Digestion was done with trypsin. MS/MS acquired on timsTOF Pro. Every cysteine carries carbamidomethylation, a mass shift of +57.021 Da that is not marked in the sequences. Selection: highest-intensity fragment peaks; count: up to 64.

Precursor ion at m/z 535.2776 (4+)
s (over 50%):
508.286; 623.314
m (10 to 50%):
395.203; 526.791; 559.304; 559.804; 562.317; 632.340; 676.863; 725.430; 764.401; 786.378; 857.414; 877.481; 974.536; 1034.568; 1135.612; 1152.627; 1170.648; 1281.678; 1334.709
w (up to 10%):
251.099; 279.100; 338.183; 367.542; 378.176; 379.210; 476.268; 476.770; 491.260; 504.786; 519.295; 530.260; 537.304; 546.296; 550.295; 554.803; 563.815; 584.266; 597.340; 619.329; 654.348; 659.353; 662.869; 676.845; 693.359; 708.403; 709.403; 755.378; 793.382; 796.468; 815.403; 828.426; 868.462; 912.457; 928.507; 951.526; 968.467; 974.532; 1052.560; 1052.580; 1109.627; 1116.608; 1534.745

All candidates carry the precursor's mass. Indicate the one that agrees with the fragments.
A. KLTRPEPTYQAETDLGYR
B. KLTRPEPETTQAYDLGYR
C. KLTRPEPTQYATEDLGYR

Final answer: B, KLTRPEPETTQAYDLGYR.

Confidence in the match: 99%
Peak annotations: internal YD = 279.100, y2 = 338.183, y3-17 = 378.176, y3 = 395.203, b8^2 = 476.268, b8^2 iso1 = 476.770, y4-17 = 491.260, y4 = 508.286, b9^2 = 526.791, y5 = 623.314, b11-18^2 = 632.340, b12^2 = 676.863, b6-17 = 708.403, b6 = 725.430, y6 = 786.378, y7 = 857.414, b8 = 951.526, b9-18 = 1034.568, b9 = 1052.580, b10-18 = 1135.612, b11 = 1281.678, b12-18 = 1334.709